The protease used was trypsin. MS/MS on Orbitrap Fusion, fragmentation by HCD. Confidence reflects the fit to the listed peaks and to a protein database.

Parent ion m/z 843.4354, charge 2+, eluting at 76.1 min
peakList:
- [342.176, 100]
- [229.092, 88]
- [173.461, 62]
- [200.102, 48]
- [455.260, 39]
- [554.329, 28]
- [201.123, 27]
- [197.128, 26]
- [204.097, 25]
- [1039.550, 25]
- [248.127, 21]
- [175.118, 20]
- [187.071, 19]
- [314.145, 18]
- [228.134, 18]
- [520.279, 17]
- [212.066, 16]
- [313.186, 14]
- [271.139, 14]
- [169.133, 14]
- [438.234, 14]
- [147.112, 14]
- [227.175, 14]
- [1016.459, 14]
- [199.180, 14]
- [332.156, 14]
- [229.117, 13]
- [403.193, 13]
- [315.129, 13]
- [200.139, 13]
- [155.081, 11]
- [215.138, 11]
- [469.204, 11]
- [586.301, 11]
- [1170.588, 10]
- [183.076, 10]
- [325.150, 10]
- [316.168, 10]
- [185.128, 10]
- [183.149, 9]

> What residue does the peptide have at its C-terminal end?
Asparagine, i.e. N.

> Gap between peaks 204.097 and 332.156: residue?
Taking the difference yields 128.059, in agreement with glutamine (Q), residue mass 128.059.

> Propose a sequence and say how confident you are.
1. NNILVQASQAMLAQAN, 99%

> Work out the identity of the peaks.
y2 (204.10), y3 (332.16), y4 (403.19), b2 (229.09), b3 (342.18), b4 (455.26), b5 (554.33), b10 (1039.55), b11 (1170.59), y2-NH3 (187.07), y3-H2O (314.15), y3-NH3 (315.13), b2-NH3 (212.07), b3-NH3 (325.15), b4-NH3 (438.23), internal-LA (185.13), internal-IL-CO (199.18), internal-QA (200.10), internal-NI-CO (200.14), internal-IL (227.18), internal-NI (228.13), internal-AQA (271.14), internal-LAQ (313.19), internal-AML (316.17)

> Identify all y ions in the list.
y2, y3 and y4.

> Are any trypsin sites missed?
Missed sites: 0.